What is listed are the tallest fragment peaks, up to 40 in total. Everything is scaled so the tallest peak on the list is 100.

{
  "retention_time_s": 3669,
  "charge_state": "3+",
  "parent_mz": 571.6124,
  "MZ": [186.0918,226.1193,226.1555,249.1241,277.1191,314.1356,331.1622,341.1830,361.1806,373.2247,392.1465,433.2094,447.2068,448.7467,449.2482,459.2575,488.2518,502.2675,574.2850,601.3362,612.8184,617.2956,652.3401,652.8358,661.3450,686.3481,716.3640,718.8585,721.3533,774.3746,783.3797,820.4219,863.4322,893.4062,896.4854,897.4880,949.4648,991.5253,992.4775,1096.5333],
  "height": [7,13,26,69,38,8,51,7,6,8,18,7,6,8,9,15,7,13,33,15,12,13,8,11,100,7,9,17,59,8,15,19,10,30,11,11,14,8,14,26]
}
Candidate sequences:
1. FEDPKFEVFDKPQS [0.99]
Mods: none; Elemental formula: C80H113N17O25; Theoretical neutral mass: 1711.8094 Da; Error: +3.5 ppm; Intensity explained: 89%; Bond coverage: 11 of 13; Stretches of unproven order: P12-S14
Fragment assignments: 331.1622 y3, 459.2575 y4, 574.2850 y5, 721.3533 y6, 361.1806 y6++, 820.4219 y7, 949.4648 y8, 1096.5333 y9, 612.8184 y10++, 661.3450 y11++, 718.8585 y12++, 783.3797 y13++, 277.1191 b2, 392.1465 b3, 617.2956 b5, 893.4062 b7, 447.2068 b7++, 992.4775 b8, 314.1356 y3-NH3, 652.3401 y11-H2O++, 652.8358 y11-NH3++, 774.3746 y13-H2O++, 249.1241 a2, 226.1193 int(PQ), 226.1555 int(PK), 341.1830 int(DPK), 373.2247 int(PKF), 488.2518 int(DPKF), 502.2675 int(PKFE), 601.3362 int(PKFEV)

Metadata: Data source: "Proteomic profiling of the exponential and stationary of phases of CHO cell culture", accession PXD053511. Biological source: Cricetulus griseus. Conditions of this sample: strain: CHO-K1GS (non-antibody producing); material: cell pellet; medium: CD FortiCHO with 4 mM L-glutamine; treatment: cycloheximide before harvest; dose: 100 µg/ml for 5 min; time: 96 h (exponential phase). The protease used was trypsin. The fragmentation method was HCD, and the measurements were made on Orbitrap Eclipse.